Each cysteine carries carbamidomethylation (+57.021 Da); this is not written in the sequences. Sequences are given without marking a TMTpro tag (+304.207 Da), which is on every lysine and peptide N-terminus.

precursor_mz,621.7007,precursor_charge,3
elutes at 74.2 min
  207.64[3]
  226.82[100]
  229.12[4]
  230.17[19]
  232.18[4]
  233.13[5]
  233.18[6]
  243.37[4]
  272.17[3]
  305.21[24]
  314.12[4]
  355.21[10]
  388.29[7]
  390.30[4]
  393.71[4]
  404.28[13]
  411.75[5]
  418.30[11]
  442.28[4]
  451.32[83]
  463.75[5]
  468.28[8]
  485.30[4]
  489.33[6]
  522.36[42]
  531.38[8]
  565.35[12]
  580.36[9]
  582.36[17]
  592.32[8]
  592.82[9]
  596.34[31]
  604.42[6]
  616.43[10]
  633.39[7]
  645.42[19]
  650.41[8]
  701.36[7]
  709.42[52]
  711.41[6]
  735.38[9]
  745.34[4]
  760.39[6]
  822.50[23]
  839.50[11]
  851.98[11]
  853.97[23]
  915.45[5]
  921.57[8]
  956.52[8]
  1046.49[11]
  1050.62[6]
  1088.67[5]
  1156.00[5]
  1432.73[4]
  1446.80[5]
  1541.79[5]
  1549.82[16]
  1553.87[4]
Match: YQLIVEYQAK (99%)
Precursor error: +0.2 ppm; Explained intensity: 38%; Taxon: Bdellovibrio bacteriovorus; Observed mass: 1862.080 Da; Order not fixed by the main ion series: none
Explained peaks:
ion	m/z
y1	451.32
y2	522.36
y3	650.41
b1	468.28
b2	596.34
b3	709.42
b4	822.50
b5	921.57
b6	1050.62
y3-NH3	633.39
cleaved tag	305.21

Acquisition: Sample origin: Bdellovibrio bacteriovorus HD100. Sample conditions: strain: HD100 and K-12 MG1655; material: cell pellet; genotype: wild type; medium: Ca/HEPES buffer. The peptides result from digestion with trypsin. Acquisition instrument: Orbitrap Fusion Lumos.